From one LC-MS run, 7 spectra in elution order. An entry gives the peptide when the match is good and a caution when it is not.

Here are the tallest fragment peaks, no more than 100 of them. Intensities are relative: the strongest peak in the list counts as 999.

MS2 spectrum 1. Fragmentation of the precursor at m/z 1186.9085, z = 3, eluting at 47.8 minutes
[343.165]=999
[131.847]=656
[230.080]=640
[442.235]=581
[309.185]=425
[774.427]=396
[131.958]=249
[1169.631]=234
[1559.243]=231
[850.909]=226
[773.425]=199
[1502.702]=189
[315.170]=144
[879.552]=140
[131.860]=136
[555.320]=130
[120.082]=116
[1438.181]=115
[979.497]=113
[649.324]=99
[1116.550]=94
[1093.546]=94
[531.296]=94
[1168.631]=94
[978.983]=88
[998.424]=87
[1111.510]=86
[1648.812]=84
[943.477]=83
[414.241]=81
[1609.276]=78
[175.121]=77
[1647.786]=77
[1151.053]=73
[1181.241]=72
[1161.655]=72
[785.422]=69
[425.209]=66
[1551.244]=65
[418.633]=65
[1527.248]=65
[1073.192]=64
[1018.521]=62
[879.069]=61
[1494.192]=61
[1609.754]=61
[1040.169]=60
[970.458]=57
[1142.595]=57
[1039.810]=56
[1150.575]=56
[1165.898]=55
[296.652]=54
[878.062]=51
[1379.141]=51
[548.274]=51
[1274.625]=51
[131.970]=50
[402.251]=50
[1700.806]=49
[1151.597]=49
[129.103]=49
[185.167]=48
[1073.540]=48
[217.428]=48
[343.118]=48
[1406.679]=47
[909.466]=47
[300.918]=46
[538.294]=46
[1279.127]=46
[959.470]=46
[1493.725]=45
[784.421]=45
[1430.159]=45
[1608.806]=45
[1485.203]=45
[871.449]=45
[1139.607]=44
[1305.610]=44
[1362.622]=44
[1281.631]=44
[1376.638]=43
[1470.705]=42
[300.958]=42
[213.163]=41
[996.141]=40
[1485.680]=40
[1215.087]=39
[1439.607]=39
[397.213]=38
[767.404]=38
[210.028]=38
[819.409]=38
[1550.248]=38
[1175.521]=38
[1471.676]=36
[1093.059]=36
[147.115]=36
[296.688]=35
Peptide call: DNLVIETW[Dioxidation]QQDEVAGKPGAINHISM[Oxidation]DTTNADK
Estimated confidence: very low, 35%
Alternative assignments: something unlisted - medium, 65%
Peak labels: 343.165 b3 | 230.080 b2 | 442.235 b4 | 1559.243 y28(2+) | 850.909 y16(2+) | 1502.702 y27(2+) | 315.170 a3 | 555.320 b5 | 1438.181 y26(2+) | 649.324 y6 | 978.983 y19(2+) | 998.424 y9 | 1111.510 y10 | 943.477 y18(2+) | 414.241 a4 | 1181.241 prec-17(3+) | 425.209 b4-17 | 1527.248 y28-64(2+) | 1494.192 y27-17(2+) | 1379.141 y25-17(2+) | 548.274 y5 | 1700.806 y16 | 129.103 y1-18 | 185.167 int. LV-28 | 538.294 b5-17 | 1362.622 y12 | 1470.705 y27-64(2+) | 213.163 int. LV | 1485.680 b12-18 | 767.404 b7-18 | 1550.248 y28-18(2+) | 147.115 y1

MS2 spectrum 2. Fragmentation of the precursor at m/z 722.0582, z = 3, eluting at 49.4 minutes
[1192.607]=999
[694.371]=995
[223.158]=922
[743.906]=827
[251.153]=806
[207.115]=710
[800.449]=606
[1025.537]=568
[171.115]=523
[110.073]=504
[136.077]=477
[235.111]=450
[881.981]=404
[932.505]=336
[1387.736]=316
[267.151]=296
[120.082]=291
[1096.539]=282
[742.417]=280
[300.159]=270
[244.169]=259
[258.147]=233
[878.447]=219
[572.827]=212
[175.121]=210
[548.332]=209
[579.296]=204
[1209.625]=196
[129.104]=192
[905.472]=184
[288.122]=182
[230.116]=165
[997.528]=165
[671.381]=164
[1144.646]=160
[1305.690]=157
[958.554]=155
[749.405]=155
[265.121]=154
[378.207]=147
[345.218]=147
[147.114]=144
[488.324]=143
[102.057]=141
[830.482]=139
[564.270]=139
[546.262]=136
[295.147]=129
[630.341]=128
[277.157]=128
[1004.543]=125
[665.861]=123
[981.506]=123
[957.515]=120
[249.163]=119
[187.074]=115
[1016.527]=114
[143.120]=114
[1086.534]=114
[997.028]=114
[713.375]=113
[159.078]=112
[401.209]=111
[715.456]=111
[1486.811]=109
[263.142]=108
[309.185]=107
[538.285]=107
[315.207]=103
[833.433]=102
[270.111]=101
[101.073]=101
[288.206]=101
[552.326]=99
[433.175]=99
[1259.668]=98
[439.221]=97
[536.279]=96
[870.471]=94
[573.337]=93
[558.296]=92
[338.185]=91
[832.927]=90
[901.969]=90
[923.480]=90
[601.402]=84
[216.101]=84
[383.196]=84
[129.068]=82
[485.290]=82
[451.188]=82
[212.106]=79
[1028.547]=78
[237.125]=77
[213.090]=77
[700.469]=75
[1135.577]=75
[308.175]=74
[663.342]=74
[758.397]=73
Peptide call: IGETYLVGAN[Deamidated]GEKDNITVLR isolated at M+1
Estimated confidence: fairly high, 90%
Share of listed intensity explained: 41%
Protein: dTDP-glucose 4,6-dehydratase (C122C_0402, A0ABM9V1U4)
Taxon: Leuconostoc gasicomitatum
Peak labels: 694.371 y13(2+) | 743.906 y14(2+) | 800.449 y15(2+) | 1025.537 y19(2+) | 171.115 b2 | 136.077 immonium Y | 881.981 y16(2+) | 932.505 y17(2+) | 1387.736 y13 | 300.159 b3 | 572.827 y10(2+) | 175.121 y1 | 288.122 int. GET | 997.528 y18(2+) iso1 | 1144.646 y10 | 378.207 int. TYL | 488.324 y4 | 102.057 immonium E | 830.482 y7 | 564.270 b5 | 546.262 b5-18 | 630.341 y11(2+) | 665.861 y12(2+) | 1016.527 y19-18(2+) | 143.120 a2 | 997.028 y18(2+) | 401.209 b4 | 715.456 y6 | 1486.811 y14 | 270.111 int. GET-18 | 288.206 y2 | 1259.668 y11 | 536.279 a5 | 383.196 b4-18 | 451.188 int. GETY

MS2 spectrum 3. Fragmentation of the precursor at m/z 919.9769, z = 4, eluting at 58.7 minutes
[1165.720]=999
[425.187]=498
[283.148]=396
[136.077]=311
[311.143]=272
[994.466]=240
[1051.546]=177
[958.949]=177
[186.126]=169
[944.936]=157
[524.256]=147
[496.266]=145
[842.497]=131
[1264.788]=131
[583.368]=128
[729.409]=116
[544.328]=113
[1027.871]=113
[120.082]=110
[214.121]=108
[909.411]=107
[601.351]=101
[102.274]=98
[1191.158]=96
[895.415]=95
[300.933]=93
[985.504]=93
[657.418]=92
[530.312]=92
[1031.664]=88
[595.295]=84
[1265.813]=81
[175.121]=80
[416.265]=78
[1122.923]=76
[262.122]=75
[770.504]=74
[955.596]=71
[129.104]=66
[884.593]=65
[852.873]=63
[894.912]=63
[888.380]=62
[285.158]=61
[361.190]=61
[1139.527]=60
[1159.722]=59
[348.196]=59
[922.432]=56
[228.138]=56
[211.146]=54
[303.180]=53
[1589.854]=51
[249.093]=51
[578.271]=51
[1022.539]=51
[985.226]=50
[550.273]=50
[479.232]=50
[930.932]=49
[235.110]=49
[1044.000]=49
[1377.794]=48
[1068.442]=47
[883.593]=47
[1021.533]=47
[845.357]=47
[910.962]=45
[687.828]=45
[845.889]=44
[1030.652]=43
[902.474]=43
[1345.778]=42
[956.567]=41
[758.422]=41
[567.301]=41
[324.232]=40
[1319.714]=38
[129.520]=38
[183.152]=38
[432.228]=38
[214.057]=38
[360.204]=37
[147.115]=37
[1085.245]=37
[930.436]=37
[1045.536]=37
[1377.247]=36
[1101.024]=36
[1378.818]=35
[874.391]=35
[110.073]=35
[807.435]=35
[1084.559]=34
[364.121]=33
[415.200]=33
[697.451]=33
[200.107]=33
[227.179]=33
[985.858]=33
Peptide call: YFNVAGAAEDGSIGEDHTPETHLVPIILQAGLGQR isolated at M+1
Estimated confidence: fairly high, 90%
Share of listed intensity explained: 56%
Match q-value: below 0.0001
Peak labels: 1165.720 y11 | 425.187 b3 | 283.148 a2 | 136.077 immonium Y | 311.143 b2 | 1051.546 y31(3+) | 186.126 int. NV-28 | 524.256 b4 | 842.497 y8 | 1264.788 y12 | 583.368 y11(2+) | 729.409 y7 | 1027.871 y30(3+) | 120.082 immonium F | 214.121 int. NV | 601.351 y6 | 1191.158 y22(2+) | 530.312 y5 | 595.295 b5 | 175.121 y1 | 262.122 int. FN | 285.158 int. NVA | 361.190 int. FNV | 228.138 int. VAG | 211.146 int. PI | 303.180 y2 | 578.271 b5-17 | 567.301 a5 | 324.232 int. PII | 1319.714 y25(2+) | 183.152 int. PI-28 | 432.228 int. FNVA | 360.204 y3 | 1377.247 y26(2+) | 110.073 immonium H | 200.107 int. QA | 227.179 int. II

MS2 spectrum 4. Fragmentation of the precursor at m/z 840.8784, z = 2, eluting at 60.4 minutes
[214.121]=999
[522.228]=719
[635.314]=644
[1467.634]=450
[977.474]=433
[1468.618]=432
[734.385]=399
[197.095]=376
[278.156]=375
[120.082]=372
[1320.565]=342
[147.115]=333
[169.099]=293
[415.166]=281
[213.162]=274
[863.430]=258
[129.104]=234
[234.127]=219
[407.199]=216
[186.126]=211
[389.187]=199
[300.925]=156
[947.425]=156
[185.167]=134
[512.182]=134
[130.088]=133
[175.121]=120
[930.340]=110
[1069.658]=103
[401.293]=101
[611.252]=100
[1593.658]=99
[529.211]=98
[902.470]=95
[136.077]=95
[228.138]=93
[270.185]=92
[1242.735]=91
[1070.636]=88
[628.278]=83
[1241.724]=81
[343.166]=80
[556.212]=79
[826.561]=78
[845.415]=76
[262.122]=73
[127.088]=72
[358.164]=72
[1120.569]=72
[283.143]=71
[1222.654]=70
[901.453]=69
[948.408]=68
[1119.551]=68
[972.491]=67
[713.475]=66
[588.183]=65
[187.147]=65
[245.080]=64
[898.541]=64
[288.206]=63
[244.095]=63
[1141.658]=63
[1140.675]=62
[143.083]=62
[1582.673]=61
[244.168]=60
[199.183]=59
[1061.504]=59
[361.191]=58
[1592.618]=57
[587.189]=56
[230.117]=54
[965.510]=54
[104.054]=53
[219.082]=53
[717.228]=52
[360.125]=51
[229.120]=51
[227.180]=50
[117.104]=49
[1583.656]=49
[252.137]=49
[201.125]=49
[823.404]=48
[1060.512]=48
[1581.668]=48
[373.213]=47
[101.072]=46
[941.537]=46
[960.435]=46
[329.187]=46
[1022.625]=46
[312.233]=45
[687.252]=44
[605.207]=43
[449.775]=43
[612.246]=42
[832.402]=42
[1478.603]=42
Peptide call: VNFN[Ammonia-loss]DMNEVIDEMK
Estimated confidence: medium, 75%
Alternative assignments: something unlisted - very low, 25%
Peak labels: 214.121 b2 | 522.228 y4 | 635.314 y5 | 1467.634 y12 | 977.474 y8 | 734.385 y6 | 197.095 b2-17 | 278.156 y2 | 120.082 immonium F | 1320.565 y11 | 147.115 y1 | 213.162 int. VI | 863.430 y7 | 129.104 y1-18 | 234.127 int. NF-28 | 407.199 y3 | 186.126 a2 | 389.187 y3-18 | 185.167 int. VI-28 | 130.088 y1-17 | 930.340 b8-17 | 343.166 int. NEV | 556.212 b5-17 | 845.415 y7-18 | 262.122 int. NF | 358.164 int. IDE | 245.080 int. DE | 244.095 int. NE | 1582.673 y13 iso1 | 361.191 b3 | 104.054 immonium M | 360.125 int. FN[Ammonia-loss]D | 229.120 int. EV | 201.125 int. EV-28 | 1581.668 y13 | 687.252 b6-17

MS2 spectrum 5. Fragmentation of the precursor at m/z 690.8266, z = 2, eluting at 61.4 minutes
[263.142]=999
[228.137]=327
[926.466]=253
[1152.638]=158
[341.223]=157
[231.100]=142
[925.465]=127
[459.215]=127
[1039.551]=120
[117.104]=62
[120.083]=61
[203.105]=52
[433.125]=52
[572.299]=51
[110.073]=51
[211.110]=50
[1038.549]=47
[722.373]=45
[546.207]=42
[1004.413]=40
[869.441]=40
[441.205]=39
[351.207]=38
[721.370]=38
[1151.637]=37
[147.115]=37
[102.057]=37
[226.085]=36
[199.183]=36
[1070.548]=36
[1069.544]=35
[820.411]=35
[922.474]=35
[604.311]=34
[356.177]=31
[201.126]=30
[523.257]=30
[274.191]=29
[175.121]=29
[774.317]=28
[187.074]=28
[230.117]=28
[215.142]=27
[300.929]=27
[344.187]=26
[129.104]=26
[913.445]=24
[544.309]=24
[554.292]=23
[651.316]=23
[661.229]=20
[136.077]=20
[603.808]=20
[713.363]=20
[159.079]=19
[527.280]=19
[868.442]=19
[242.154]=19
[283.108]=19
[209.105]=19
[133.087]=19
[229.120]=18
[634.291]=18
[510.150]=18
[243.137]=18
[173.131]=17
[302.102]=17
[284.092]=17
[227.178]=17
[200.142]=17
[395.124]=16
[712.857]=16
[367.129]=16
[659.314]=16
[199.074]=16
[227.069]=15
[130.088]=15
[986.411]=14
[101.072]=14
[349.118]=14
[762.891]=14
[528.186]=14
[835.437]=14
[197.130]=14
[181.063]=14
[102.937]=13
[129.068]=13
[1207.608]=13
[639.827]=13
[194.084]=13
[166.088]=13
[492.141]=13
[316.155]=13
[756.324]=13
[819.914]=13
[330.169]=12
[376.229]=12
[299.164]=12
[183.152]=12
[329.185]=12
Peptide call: TEIDISDDDLPF isolated at M+1
Estimated confidence: high, 99%
Share of listed intensity explained: 36%
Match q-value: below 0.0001
Peak labels: 263.142 y2 | 231.100 b2 | 459.215 b4 | 120.083 immonium F | 203.105 a2 | 433.125 int. SDDD | 572.299 b5 | 1004.413 b9 | 441.205 b4-18 | 102.057 immonium E | 344.187 b3 | 554.292 b5-18 | 986.411 b9-18 | 166.088 y1 | 316.155 int. DIS | 376.229 y3

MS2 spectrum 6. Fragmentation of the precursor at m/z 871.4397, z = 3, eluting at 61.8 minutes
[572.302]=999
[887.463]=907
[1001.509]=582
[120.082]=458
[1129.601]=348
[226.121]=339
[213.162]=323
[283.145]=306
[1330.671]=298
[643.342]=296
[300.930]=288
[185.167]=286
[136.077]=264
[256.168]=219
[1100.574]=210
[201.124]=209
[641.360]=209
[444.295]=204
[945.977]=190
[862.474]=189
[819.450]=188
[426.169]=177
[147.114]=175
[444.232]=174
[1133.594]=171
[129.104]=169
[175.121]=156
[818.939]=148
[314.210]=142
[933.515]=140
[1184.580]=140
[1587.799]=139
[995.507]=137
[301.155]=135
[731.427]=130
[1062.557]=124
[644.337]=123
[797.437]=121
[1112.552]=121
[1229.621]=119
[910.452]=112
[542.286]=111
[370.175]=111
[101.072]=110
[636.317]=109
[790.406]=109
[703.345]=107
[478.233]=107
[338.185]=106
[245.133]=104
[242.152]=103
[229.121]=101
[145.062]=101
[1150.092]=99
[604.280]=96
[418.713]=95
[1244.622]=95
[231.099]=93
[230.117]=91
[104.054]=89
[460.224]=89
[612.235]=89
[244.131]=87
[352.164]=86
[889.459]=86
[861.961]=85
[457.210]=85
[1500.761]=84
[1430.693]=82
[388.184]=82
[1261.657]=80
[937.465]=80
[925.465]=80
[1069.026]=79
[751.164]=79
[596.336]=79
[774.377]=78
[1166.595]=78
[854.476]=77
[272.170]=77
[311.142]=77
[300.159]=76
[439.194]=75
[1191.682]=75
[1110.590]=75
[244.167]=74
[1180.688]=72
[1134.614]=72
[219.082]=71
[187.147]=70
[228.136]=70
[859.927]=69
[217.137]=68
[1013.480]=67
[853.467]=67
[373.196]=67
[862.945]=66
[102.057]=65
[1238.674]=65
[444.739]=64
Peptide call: GSVGSSFVATMSGITEVNPFAPHYR isolated at M+1
Estimated confidence: high, 99%
Share of listed intensity explained: 55%
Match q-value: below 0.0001
Peak labels: 572.302 y4 | 887.463 y7 | 1001.509 y8 | 120.082 immonium F | 226.121 b3-18 | 283.145 b4-18 | 1330.671 y11 | 643.342 y5 | 136.077 immonium Y | 1100.574 y9 | 201.124 int. EV-28 | 945.977 y17(2+) | 444.232 y7(2+) | 175.121 y1 | 1184.580 y22(2+) | 1587.799 y14 | 995.507 y18(2+) | 301.155 b4 | 1112.552 y20(2+) | 1229.621 y10 | 910.452 y16(2+) | 542.286 y9-17(2+) | 370.175 b5-18 | 790.406 y6 | 703.345 b8-18 | 338.185 y2 | 245.133 int. PF | 229.121 int. EV | 145.062 b2 | 604.280 b7-18 | 231.099 int. TE | 104.054 immonium M | 244.131 b3 | 457.210 b6-18 | 1500.761 y13 | 388.184 b5 | 937.465 y17-17(2+) | 1069.026 y19(2+) | 774.377 b9-18 | 219.082 int. MS | 859.927 y15(2+) | 217.137 int. PF-28 | 102.057 immonium E

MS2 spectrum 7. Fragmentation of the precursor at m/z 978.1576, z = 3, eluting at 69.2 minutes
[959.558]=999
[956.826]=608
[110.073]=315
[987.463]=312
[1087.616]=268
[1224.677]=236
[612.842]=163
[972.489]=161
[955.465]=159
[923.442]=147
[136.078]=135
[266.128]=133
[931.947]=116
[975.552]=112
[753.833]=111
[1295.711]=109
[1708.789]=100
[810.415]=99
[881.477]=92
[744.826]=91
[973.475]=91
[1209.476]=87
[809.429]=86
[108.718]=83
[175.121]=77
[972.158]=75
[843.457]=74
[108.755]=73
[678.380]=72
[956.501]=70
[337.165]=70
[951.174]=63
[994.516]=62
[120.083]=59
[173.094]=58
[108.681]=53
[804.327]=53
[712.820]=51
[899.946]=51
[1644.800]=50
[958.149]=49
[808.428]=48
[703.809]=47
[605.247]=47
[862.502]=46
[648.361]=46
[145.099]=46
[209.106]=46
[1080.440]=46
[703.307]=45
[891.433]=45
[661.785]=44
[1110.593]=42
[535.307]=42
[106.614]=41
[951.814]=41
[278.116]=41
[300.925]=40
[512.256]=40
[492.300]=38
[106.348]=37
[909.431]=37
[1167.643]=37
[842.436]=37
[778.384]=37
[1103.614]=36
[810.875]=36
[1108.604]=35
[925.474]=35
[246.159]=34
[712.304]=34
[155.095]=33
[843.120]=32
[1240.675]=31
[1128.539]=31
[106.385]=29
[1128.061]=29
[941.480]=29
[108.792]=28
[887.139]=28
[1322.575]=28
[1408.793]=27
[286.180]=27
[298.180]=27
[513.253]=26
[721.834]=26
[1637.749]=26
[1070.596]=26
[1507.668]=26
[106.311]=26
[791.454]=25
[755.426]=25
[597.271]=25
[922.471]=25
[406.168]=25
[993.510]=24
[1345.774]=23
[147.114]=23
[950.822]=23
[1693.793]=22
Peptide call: [Formyl]-M[Oxidation]DDREIFEELTTLAHQPAIWFVAR
Estimated confidence: low, 55%
Alternative assignments: something unlisted - low, 45%
Peak labels: 959.558 y8 | 956.826 prec-64(3+) | 110.073 immonium H | 987.463 b16(2+) | 1087.616 y9 | 1224.677 y10 | 612.842 y10(2+) | 972.489 prec-17(3+) | 266.128 int. HQ | 753.833 b12-18(2+) | 1295.711 y11 | 1708.789 b14 | 881.477 y22(3+) | 1209.476 b9 | 175.121 y1 | 972.158 prec-18(3+) | 678.380 y5 | 337.165 int. AHQ | 120.083 immonium F | 804.327 b6 | 1644.800 b14-64 | 703.809 b11-17(2+) | 605.247 b9(2+) | 862.502 y7 | 648.361 y11(2+) | 209.106 int. AH | 1080.440 b8 | 703.307 b11-18(2+) | 661.785 b10(2+) | 492.300 y4 | 810.875 b13-17(2+) | 246.159 y2 | 712.304 b11(2+) | 1128.061 b19(2+) | 1322.575 b10 | 1408.793 y12 | 286.180 int. TLA | 1637.749 b13 | 1070.596 y9-17 | 791.454 y6 | 755.426 y13(2+)

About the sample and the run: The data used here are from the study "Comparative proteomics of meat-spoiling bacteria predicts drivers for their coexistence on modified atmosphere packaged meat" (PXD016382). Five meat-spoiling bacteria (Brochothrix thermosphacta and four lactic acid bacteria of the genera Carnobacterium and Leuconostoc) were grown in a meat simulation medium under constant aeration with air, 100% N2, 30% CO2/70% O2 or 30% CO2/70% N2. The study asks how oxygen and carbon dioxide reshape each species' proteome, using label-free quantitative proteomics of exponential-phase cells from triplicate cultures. Sample details: material: bacterial cells; medium: meat simulation medium; time: exponential growth phase. Protease used: trypsin. Run on Q Exactive HF-X, fragmented with HCD.